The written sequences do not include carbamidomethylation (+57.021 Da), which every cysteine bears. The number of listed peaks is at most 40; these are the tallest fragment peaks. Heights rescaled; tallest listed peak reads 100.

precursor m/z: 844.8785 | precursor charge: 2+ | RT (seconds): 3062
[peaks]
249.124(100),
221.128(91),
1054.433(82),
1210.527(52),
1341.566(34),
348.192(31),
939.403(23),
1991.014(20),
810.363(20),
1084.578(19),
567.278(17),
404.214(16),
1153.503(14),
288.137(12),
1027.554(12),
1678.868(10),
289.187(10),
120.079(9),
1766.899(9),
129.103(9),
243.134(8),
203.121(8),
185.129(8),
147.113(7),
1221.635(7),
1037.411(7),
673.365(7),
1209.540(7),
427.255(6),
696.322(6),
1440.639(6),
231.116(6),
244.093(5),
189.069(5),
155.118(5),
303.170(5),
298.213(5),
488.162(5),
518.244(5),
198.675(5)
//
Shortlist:
  TFVMGVN[Deamidated]ENEYDAAK (99%)
Mods: deamidation on N7
Calculated monoisotopic mass: 1687.7400 Da
Precursor error: +1.5 ppm
Bonds covered: 12 of 14
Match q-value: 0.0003
Observed mass: 1687.742 Da
Order not shown by the fragments: T1-F2
Ions assigned: 249.124 = b2, 221.128 = a2, 1054.433 = y9, 1210.527 = y11, 1341.566 = y12, 348.192 = b3, 939.403 = y8, 810.363 = y7, 567.278 = y5, 404.214 = y4, 1153.503 = y10, 288.137 = internal-VMG, 289.187 = y3, 120.079 = immonium F, 129.103 = y1-H2O, 203.121 = internal-VM-CO, 147.113 = y1, 1037.411 = y9-NH3, 696.322 = y6, 1440.639 = y13, 231.116 = internal-VM, 244.093 = internal-EN, 189.069 = internal-MG, 488.162 = internal-N[Deamidated]ENE, 518.244 = b5-H2O

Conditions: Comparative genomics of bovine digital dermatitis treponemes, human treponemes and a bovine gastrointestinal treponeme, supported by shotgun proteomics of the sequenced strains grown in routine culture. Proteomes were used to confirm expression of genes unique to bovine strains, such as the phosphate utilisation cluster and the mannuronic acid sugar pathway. Protease for the digest: trypsin. Instrument: Q Exactive.